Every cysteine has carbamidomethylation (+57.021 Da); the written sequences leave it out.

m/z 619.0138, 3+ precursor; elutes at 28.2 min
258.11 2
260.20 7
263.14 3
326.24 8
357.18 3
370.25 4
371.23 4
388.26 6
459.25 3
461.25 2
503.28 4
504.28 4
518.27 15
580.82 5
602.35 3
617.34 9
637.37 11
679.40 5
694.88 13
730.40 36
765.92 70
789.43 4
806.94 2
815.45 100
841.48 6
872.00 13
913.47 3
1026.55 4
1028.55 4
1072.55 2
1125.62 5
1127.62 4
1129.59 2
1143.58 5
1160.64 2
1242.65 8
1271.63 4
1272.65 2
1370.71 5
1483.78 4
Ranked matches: {"LKADQIDELVLVGGQTR": 0.90}
Mods: none; Cleavages seen: 6 of 16; Organism: Myxococcus xanthus; Neutral mass: 1854.020 Da
Fragment assignments: 461.25 y4; 518.27 y5; 617.34 y6; 913.47 b8; 1026.55 b9; 1125.62 b10

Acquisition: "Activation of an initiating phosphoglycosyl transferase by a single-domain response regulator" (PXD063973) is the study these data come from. The sample was obtained from Myxococcus xanthus DK 1622. Sample conditions: strain: DK1622 background; material: cells. Peptides were produced with trypsin as the protease. MS2 spectra: HCD, acquired on Orbitrap Exploris 480.